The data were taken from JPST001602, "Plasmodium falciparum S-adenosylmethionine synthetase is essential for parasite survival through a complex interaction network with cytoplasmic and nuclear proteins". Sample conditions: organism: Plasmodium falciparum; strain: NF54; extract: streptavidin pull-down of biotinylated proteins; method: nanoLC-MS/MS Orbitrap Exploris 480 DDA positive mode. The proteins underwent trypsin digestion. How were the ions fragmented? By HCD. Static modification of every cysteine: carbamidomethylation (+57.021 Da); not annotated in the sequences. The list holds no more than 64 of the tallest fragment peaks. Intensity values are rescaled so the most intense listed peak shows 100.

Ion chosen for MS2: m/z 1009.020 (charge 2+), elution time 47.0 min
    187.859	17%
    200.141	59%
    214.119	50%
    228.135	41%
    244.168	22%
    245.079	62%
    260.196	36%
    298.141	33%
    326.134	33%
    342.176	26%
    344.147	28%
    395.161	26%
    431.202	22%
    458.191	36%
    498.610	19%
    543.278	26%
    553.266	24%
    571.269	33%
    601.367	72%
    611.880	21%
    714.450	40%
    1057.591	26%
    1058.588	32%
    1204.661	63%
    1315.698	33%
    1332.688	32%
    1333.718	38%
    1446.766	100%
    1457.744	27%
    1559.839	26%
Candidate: EDVNINQFDDLINNILK, high
Chemical formula: C88H141N23O31
Calculated monoisotopic mass: 2016.0164 Da
Intensity explained: 77%
Backbone bonds with an ion: 9 of 16
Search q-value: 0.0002
Precursor neutral mass: 2016.025 Da
Residues whose order the peaks leave open: E1-D2, N6-Q7, D9-L11, N13-I15, L16-K17
Ions assigned:
1446.766 → y12
601.367 → y5
1204.661 → y10
245.079 → b2
200.141 → int(NI-CO)
214.119 → int(VN)
228.135 → int(NI)
714.450 → y6
458.191 → b4
260.196 → y2
1315.698 → y11-NH3
571.269 → b5
326.134 → b3-H2O
1058.588 → y9 iso1
344.147 → b3
1559.839 → y13
1057.591 → y9
342.176 → int(NIN)
543.278 → a5
553.266 → b5-H2O